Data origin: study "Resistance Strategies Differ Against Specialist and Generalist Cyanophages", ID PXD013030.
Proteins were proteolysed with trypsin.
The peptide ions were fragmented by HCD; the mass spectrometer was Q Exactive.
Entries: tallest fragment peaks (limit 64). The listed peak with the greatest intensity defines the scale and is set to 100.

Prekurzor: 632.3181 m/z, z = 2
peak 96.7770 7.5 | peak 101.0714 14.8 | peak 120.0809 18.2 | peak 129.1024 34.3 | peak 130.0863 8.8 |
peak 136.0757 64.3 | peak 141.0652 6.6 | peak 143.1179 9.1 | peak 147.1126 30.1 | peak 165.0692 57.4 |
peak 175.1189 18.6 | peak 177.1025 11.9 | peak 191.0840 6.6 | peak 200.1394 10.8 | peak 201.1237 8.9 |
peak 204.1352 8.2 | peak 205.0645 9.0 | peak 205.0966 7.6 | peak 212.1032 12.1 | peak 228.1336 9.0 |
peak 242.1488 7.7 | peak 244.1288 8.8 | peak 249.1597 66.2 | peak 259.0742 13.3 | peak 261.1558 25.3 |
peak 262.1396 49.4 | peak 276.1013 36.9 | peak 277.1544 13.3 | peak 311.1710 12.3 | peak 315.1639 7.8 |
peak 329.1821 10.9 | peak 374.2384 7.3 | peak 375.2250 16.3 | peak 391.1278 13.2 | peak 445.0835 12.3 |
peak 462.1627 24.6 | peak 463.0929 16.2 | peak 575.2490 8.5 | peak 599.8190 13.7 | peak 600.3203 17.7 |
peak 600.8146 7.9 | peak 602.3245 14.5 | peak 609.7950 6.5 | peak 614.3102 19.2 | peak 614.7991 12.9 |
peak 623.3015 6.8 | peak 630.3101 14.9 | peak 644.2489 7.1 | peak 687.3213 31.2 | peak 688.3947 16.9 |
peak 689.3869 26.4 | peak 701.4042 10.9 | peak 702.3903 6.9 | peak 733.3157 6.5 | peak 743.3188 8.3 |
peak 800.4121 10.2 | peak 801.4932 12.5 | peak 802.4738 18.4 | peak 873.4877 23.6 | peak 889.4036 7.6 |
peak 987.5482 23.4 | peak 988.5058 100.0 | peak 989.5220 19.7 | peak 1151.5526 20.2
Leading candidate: M(ox)QDAITNVINK picked at isotope +1
How sure: tentative, 50%
Close rivals: M(ox)QDAITNVIN(deam)K [doubtful, 30%]; M(ox)QDAITN(deam)VINK [doubtful, 10%]
Precursor neutral mass: 1262.622 Da (M+1 peak)
Peaks accounted for under the best match:
peak 96.7770 7.5 (?) | peak 101.0714 14.8 (imm(Q)) | peak 120.0809 18.2 (?) | peak 129.1024 34.3 (y1-H2O+) | peak 130.0863 8.8 (y1-NH3+) |
peak 136.0757 64.3 (?) | peak 141.0652 6.6 (?) | peak 143.1179 9.1 (?) | peak 147.1126 30.1 (y1+) | peak 165.0692 57.4 (?) |
peak 175.1189 18.6 (?) | peak 177.1025 11.9 (?) | peak 191.0840 6.6 (?) | peak 200.1394 10.8 (?) | peak 201.1237 8.9 (?) |
peak 204.1352 8.2 (?) | peak 205.0645 9.0 (?) | peak 205.0966 7.6 (?) | peak 212.1032 12.1 (b2-CH4SO+) | peak 228.1336 9.0 (?) |
peak 242.1488 7.7 (?) | peak 244.1288 8.8 (y2-NH3+) | peak 249.1597 66.2 (?) | peak 259.0742 13.3 (b2-NH3+) | peak 261.1558 25.3 (y2+) |
peak 262.1396 49.4 (?) | peak 276.1013 36.9 (b2+) | peak 277.1544 13.3 (?) | peak 311.1710 12.3 (int(ITN-H2O)) | peak 315.1639 7.8 (int(TNV)) |
peak 329.1821 10.9 (int(ITN)) | peak 374.2384 7.3 (y3+) | peak 375.2250 16.3 (?) | peak 391.1278 13.2 (b3+) | peak 445.0835 12.3 (?) |
peak 462.1627 24.6 (b4+) | peak 463.0929 16.2 (?) | peak 575.2490 8.5 (b5+) | peak 599.8190 13.7 (?) | peak 600.3203 17.7 (?) |
peak 600.8146 7.9 (?) | peak 602.3245 14.5 (?) | peak 609.7950 6.5 (?) | peak 614.3102 19.2 (?) | peak 614.7991 12.9 (?) |
peak 623.3015 6.8 (parent-NH3++) | peak 630.3101 14.9 (?) | peak 644.2489 7.1 (?) | peak 687.3213 31.2 (?) | peak 688.3947 16.9 (y6+) |
peak 689.3869 26.4 (?) | peak 701.4042 10.9 (?) | peak 702.3903 6.9 (?) | peak 733.3157 6.5 (?) | peak 743.3188 8.3 (?) |
peak 800.4121 10.2 (?) | peak 801.4932 12.5 (y7+) | peak 802.4738 18.4 (?) | peak 873.4877 23.6 (?) | peak 889.4036 7.6 (b8+) |
peak 987.5482 23.4 (y9+) | peak 988.5058 100.0 (?) | peak 989.5220 19.7 (?) | peak 1151.5526 20.2 (?)